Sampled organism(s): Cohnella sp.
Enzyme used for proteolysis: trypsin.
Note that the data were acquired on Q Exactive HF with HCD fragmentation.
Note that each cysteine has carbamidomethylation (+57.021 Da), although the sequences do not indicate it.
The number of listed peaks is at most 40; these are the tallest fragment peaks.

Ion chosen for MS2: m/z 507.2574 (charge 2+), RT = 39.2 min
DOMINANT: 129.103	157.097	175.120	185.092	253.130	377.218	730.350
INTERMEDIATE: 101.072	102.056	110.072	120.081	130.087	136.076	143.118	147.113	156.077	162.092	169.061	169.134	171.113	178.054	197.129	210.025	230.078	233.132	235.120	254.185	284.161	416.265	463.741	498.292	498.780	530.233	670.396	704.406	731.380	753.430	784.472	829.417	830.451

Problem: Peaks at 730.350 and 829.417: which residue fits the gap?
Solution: The spacing comes out at 99.067. That corresponds to valine (V), residue mass 99.068.

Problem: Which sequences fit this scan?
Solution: SPVSLYNPH 0.99

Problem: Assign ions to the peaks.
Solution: y1 = 156.08; y2 = 253.13; y4 = 530.23; y6 = 730.35; y7 = 829.42; y8^2+ = 463.74; b2 = 185.09; b3 = 284.16; y2-H2O = 235.12; a2 = 157.10; immonium H = 110.07; immonium Y = 136.08

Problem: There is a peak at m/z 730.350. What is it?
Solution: The peak at m/z 730.350 is assigned to y6, which represents the last 6 residues (SLYNPH), charge 1+.

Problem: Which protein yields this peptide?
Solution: Argininosuccinate synthase (argG, A0A3D9KDT1, Cohnella phaseoli), residues 364 to 372 (other genes whose proteins hold it: 1).

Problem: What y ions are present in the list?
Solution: y1, y2, y4, y6, y7 and y8.

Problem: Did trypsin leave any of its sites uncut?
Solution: No.